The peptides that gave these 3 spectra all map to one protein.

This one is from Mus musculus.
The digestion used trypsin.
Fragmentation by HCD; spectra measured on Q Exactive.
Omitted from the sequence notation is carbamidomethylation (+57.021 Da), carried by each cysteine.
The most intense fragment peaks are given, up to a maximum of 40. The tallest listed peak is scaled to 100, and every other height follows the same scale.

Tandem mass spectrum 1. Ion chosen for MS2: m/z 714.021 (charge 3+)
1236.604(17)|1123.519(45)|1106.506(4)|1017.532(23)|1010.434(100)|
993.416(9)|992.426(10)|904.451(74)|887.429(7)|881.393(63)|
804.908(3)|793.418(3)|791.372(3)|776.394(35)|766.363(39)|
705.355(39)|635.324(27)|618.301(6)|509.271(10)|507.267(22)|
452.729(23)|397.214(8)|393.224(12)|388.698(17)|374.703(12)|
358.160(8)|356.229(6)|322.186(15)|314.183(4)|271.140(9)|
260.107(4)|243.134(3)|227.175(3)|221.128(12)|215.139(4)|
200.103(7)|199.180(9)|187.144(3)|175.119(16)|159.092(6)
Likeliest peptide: IK[GG]ADYAQLLEDMQNAFR - near certain, 99%
Peak assignments: y1 at 175.119, y2 at 322.186, y3 at 393.224, y4 at 507.267, y5 at 635.324, y6 at 766.363, y7 at 881.393, y8 at 1010.434, y9 at 1123.519, y10 at 1236.604, b2 at 356.229, b5 at 705.355, b6 at 776.394, b6++ at 388.698, b7 at 904.451, b7++ at 452.729, b8 at 1017.532, b8++ at 509.271, y5-NH3 at 618.301, y8-H2O at 992.426, y8-NH3 at 993.416, y13-NH3++ at 791.372, b7-NH3 at 887.429, internal LL-CO at 199.180, internal AQ at 200.103, internal LE-CO at 215.139, internal LL at 227.175, internal LE at 243.134, internal MQ at 260.107, internal K[GG]A at 314.183, internal LED at 358.160

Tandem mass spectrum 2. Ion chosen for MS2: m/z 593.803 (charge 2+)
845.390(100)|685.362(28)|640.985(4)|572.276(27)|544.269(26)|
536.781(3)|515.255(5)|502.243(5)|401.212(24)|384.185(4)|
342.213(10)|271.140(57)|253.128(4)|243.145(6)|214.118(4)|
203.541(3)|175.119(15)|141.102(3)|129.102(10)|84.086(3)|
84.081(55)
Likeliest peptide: VK[GG]CLGNPER - near certain, 99%
Peak assignments: y1 at 175.119, y3 at 401.212, y4 at 515.255, y5 at 572.276, y6 at 685.362, y7 at 845.390, y8++ at 544.269, b2 at 342.213, b3 at 502.243, y3-NH3 at 384.185

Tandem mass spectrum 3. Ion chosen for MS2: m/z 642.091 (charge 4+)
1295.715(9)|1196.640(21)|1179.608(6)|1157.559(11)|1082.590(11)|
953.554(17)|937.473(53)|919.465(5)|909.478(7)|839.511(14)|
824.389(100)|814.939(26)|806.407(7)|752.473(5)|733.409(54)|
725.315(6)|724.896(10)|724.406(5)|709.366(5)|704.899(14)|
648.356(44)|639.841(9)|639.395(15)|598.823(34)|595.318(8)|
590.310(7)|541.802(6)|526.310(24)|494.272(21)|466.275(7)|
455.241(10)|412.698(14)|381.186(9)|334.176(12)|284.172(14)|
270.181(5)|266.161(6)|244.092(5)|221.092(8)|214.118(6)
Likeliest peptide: VGSHITGGDIYGIVNENSLIK[GG]HK - near certain, 99%
Peak assignments: y2 at 284.172, y3 at 526.310, y4 at 639.395, y5 at 752.473, y6 at 839.511, y7 at 953.554, y8 at 1082.590, y8++ at 541.802, y9 at 1196.640, y9++ at 598.823, y10 at 1295.715, y10++ at 648.356, y11++ at 704.899, y12++ at 733.409, y13++ at 814.939, b4 at 381.186, b5 at 494.272, b6 at 595.318, b8 at 709.366, b9 at 824.389, b9++ at 412.698, b10 at 937.473, b12 at 1157.559, y2-H2O at 266.161, y9-NH3 at 1179.608, y9-NH3++ at 590.310, y10-NH3++ at 639.841, y12-H2O++ at 724.406, y12-NH3++ at 724.896, b10-H2O at 919.465, a5 at 466.275, a10 at 909.478, internal VN at 214.118, internal YG at 221.092, internal NE at 244.092, internal GIV at 270.181, internal IYG at 334.176

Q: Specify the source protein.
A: V-type proton ATPase catalytic subunit A (Atp6v1a, P50516).

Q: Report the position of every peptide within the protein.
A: VGSHITGGDIYGIVNENSLIKHK (143-165), VKCLGNPER (392-400), IKADYAQLLEDMQNAFR (597-613).

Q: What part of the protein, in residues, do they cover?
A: They cover 49 of 617 residues (8%).